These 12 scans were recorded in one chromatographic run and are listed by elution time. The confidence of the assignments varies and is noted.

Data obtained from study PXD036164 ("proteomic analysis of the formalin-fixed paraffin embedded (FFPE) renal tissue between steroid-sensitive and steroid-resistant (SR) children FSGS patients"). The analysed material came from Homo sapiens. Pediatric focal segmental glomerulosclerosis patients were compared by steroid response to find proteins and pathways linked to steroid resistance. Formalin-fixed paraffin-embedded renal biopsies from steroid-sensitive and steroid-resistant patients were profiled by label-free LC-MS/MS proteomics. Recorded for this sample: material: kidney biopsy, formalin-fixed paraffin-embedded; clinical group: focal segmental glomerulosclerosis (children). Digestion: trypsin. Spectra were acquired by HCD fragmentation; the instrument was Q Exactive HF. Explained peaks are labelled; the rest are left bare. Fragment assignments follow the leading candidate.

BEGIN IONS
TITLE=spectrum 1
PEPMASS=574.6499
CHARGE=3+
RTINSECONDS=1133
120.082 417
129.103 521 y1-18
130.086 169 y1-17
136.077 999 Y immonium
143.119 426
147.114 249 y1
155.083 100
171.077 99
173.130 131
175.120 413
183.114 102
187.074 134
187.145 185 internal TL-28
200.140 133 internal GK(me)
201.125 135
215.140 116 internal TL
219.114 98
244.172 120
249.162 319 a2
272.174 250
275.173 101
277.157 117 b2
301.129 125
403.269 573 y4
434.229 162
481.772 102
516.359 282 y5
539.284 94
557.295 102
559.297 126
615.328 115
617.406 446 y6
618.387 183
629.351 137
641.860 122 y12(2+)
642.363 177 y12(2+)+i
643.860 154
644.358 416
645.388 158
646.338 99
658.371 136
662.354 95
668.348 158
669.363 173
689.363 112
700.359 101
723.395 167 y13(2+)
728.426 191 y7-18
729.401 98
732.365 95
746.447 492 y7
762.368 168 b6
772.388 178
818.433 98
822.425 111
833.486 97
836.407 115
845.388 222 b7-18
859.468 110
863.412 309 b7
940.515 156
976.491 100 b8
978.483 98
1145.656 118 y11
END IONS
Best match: YLYHGQTLETLGGK(me)K
Estimated confidence: 0.85
Also possible: anything else (prob. 0.15)
Theoretical neutral mass: 1720.9148 Da; Precursor mass error: +7.6 ppm; Taxon: Homo sapiens

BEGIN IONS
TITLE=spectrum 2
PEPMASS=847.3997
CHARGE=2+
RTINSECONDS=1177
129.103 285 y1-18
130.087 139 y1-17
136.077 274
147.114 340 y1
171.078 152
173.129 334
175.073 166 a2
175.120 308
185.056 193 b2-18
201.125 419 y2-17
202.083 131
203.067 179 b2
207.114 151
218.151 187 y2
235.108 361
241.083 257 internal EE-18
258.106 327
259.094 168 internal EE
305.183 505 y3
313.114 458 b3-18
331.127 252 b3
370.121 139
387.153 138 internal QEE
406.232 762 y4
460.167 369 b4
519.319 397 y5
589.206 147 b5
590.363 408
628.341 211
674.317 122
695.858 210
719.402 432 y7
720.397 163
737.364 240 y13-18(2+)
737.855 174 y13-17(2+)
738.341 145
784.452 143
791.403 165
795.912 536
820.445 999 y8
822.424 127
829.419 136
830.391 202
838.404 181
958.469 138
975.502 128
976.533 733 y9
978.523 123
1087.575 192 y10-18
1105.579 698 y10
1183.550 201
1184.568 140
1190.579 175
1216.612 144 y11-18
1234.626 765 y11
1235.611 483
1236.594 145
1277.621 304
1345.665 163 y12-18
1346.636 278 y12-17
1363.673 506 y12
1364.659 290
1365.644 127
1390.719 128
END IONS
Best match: DSQEEEK(fo)TEALTSAK
Estimated confidence: 0.90
Theoretical neutral mass: 1692.7690 Da; Precursor mass error: +9.3 ppm

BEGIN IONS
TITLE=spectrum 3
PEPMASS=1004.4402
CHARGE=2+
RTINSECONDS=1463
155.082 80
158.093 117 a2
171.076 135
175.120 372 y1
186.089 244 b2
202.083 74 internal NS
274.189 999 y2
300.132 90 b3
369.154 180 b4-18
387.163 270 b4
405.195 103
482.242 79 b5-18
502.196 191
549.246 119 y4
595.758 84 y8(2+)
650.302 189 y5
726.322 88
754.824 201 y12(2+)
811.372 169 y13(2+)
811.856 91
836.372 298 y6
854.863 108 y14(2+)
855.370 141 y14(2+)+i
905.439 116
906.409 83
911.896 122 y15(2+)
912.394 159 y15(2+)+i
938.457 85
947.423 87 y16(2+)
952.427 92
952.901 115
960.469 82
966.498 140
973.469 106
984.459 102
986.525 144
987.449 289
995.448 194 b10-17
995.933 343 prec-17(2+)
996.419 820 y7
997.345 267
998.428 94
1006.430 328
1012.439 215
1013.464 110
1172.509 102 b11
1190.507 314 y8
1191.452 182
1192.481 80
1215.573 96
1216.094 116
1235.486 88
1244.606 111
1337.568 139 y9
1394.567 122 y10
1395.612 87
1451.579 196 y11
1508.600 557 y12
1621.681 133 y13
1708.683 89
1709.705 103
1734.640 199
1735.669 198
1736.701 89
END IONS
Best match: NANSLGGGFH(cam)C(cam)WTC(cam)DVR
Estimated confidence: 0.75
Also possible: anything else (prob. 0.25)

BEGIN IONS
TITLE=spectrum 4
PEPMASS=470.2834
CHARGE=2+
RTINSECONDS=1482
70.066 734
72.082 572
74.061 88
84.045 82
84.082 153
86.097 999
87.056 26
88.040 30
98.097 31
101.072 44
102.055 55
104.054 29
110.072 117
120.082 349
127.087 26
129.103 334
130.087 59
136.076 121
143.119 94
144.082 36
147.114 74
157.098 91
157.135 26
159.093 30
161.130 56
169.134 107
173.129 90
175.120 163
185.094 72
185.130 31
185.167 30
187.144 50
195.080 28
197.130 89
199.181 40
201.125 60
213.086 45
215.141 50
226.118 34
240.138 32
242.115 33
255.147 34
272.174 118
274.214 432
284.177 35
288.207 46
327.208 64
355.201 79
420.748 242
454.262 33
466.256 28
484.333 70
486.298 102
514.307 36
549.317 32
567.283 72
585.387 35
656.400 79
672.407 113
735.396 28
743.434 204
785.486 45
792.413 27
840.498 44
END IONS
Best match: no peptide assigned

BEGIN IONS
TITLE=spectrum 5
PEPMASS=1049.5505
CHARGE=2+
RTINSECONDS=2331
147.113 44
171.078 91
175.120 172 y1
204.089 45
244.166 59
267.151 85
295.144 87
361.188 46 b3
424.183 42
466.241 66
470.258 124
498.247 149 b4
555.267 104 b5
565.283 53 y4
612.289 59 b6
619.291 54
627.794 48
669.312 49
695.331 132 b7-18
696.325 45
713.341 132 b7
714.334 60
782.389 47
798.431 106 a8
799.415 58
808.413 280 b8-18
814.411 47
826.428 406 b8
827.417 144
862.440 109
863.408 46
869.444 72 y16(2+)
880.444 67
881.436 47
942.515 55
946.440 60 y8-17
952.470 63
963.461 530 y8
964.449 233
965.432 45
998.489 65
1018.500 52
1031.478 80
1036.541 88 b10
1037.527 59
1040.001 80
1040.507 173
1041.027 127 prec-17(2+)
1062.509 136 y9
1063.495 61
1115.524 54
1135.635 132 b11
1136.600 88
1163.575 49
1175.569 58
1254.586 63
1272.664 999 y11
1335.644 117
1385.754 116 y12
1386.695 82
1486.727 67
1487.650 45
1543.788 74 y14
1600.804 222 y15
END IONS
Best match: FGK(fo)HGGTIPIVPTAEFQDR
Estimated confidence: 0.55
Also possible: (fo)-FGKHGGTIPIVPTAEFQDR (prob. 0.35)
Taxon: Homo sapiens

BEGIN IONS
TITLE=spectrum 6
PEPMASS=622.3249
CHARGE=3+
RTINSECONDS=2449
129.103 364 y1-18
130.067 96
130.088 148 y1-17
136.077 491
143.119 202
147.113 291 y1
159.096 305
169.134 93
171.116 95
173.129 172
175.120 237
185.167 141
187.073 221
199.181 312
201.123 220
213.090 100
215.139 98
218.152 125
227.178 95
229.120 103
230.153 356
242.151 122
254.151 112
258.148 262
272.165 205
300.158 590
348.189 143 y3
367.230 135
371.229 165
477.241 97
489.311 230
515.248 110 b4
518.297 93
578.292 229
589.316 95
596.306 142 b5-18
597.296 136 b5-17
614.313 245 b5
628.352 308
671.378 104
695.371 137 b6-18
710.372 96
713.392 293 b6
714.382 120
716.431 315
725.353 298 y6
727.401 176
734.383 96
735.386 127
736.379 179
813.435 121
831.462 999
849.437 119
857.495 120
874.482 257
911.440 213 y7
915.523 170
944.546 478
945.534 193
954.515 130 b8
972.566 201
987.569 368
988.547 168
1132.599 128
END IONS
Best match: ENK(me)EVVLQWFTENSK
Estimated confidence: 0.50
Also possible: E(me)NKEVVLQWFTENSK (prob. 0.20); ENKE(me)VVLQWFTENSK (prob. 0.20)
Taxon: Homo sapiens

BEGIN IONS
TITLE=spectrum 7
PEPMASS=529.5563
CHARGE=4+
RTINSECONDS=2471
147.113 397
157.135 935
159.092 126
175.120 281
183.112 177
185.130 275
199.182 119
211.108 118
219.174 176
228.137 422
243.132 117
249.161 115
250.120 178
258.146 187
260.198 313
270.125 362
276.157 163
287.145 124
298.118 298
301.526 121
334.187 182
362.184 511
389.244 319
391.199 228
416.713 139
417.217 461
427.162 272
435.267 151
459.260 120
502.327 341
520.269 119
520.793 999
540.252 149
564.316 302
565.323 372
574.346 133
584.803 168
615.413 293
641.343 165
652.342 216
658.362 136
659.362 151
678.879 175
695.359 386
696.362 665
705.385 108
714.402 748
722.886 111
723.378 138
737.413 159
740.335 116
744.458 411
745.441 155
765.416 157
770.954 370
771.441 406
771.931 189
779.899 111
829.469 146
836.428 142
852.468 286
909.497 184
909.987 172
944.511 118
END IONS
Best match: unknown

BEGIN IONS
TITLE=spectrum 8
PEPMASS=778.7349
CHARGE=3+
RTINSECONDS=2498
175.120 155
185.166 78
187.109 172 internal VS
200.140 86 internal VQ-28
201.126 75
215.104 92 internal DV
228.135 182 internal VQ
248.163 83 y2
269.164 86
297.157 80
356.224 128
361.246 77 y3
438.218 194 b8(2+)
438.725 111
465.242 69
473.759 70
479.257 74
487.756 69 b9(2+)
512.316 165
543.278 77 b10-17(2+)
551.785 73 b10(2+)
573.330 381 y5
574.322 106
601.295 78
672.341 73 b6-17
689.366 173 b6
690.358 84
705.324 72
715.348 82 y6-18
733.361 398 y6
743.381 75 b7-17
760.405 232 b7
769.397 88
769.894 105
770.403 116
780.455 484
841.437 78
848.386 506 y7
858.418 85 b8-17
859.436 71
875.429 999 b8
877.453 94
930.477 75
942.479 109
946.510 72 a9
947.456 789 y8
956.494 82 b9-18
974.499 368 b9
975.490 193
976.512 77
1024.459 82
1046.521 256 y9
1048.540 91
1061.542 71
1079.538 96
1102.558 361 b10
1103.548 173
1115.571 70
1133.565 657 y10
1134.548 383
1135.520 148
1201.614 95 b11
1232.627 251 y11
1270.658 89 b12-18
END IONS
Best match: GLK(me)DNFADVQVSVVDC(cam)PDLTK
Estimated confidence: 0.65
Also possible: GLKD(me)NFADVQVSVVDC(cam)PDLTK (prob. 0.20); anything else (prob. 0.15)
Taxon: Homo sapiens

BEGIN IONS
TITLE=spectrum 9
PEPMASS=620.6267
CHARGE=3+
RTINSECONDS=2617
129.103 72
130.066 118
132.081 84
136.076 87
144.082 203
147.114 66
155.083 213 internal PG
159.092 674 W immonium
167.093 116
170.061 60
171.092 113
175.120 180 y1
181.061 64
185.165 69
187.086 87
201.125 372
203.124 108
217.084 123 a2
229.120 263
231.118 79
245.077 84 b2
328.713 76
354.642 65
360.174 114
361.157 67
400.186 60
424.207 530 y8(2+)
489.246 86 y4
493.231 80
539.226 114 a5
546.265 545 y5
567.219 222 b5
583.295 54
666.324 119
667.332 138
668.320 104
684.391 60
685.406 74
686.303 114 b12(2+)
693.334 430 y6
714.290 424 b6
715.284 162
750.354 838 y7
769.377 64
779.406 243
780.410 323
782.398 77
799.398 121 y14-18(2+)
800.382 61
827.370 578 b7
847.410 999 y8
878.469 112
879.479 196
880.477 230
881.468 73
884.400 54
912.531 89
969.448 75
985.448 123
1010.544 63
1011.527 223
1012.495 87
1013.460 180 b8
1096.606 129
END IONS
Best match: DEAGH(cam)FLWPGFGENAR
Estimated confidence: 0.70
Also possible: anything else (prob. 0.30)

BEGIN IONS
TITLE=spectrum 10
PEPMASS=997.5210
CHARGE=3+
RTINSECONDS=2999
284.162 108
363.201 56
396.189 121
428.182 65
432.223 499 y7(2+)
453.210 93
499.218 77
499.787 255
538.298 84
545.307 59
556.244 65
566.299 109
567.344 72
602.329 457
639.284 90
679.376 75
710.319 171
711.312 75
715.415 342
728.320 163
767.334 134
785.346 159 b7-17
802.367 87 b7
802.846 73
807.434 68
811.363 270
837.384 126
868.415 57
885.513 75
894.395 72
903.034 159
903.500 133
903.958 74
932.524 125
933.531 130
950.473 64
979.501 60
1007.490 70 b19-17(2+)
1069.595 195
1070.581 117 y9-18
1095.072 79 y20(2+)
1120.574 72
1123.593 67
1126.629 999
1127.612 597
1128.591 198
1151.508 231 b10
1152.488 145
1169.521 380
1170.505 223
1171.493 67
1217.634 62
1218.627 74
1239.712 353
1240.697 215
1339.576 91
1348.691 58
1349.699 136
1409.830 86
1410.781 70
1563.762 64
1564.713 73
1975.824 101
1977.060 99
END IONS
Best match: AEALC(cam)KEYGETK(me)GPGPTVKPSGHLFFR
Estimated confidence: 0.20
Also possible: AEALC(cam)KEYGETKGPGPTVK(me)PSGHLFFR (prob. 0.10); anything else (prob. 0.70)

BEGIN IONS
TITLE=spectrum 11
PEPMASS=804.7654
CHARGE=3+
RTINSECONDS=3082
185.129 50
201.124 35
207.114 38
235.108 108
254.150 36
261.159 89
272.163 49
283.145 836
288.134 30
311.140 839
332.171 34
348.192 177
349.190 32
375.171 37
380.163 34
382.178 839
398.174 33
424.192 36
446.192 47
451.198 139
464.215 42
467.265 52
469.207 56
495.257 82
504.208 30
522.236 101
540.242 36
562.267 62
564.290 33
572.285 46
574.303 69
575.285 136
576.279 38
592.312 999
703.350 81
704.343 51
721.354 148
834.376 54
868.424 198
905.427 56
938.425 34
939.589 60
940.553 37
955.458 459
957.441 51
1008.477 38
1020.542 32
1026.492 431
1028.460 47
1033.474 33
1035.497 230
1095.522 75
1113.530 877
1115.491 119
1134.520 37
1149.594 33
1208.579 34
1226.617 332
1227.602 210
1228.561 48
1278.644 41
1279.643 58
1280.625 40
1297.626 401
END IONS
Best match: unknown

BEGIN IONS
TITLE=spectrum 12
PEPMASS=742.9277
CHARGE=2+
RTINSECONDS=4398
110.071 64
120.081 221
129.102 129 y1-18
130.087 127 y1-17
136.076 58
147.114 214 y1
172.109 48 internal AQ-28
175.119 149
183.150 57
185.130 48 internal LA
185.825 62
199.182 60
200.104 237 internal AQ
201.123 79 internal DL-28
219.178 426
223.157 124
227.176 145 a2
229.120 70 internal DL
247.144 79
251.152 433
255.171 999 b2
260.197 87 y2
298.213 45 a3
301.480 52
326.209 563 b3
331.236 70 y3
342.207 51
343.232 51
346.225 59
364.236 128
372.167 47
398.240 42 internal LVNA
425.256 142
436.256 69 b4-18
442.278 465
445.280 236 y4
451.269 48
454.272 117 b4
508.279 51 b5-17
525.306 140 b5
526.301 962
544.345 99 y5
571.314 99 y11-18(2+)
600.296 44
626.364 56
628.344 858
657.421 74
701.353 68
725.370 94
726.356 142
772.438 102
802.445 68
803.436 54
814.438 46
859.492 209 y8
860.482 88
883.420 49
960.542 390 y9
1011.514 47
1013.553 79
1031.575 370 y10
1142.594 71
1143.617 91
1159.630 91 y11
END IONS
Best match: (fo)-ILAQATSDLVNAIK
Estimated confidence: 0.85
Also possible: anything else (prob. 0.15)
Theoretical neutral mass: 1483.8246 Da; Precursor mass error: +10.9 ppm; Taxon: Homo sapiens